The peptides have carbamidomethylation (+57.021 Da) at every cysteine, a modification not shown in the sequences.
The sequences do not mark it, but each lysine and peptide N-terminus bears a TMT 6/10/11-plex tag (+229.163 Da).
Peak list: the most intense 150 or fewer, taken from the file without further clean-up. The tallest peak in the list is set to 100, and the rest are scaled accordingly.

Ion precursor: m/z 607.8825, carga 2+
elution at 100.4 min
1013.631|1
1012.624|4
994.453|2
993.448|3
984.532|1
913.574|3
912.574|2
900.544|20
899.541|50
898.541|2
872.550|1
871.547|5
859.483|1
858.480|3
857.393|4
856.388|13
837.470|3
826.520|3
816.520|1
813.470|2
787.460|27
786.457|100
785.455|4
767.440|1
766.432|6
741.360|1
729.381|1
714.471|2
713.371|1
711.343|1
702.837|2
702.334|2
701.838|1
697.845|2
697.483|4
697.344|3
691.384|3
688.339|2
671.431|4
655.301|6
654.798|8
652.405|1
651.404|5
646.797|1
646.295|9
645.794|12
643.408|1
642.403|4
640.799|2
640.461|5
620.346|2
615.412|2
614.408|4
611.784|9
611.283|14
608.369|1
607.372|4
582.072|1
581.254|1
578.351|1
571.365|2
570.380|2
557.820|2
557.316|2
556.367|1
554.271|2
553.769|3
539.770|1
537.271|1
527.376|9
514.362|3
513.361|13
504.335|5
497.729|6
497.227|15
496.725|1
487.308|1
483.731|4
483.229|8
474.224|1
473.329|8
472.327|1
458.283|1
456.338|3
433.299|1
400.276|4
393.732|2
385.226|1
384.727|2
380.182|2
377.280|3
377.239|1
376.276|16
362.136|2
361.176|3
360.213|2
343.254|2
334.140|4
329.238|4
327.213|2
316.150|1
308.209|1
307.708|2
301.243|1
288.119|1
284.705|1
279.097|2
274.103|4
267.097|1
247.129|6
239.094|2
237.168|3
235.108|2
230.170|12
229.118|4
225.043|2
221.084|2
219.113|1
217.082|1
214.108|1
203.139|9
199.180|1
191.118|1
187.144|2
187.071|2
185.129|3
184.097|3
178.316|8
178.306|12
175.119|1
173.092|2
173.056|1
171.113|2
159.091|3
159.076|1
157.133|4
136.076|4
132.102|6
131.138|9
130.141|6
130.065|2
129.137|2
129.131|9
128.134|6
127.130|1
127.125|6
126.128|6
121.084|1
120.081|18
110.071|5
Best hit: VALTGDIIAL - secure, 99%
Modifications: only the fixed ones | Elemental formula: C53[13C]4H100N11[15N]O16 | Calculated monoisotopic mass: 1213.7485 Da | Precursor error: +1.6 ppm | Observed mass: 1213.750 Da | Peptide ends: one end was not made by the enzyme | Stretches of unproven order: none
Assigned peaks: 126.128 is reporter; 127.125 is reporter; 127.130 is reporter; 128.134 is reporter; 129.131 is reporter; 129.137 is reporter; 130.141 is reporter; 131.138 is reporter; 132.102 is y1; 185.129 is y2-H2O; 203.139 is y2; 230.170 is intact tag; 274.103 is int(TGD); 301.243 is a1; 329.238 is b1; 400.276 is b2; 513.361 is b3; 514.362 is b3 isotope; 614.408 is b4; 615.412 is b4 isotope; 671.431 is b5; 786.457 is b6; 787.460 is b6 isotope; 871.547 is a7; 872.550 is a7 isotope; 899.541 is b7; 900.544 is b7 isotope; 1012.624 is b8; 1013.631 is b8 isotope

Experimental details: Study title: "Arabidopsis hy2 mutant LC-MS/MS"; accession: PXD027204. The sample was prepared from Arabidopsis thaliana. Proteolysis: trypsin. Measured on Orbitrap Fusion Lumos (HCD).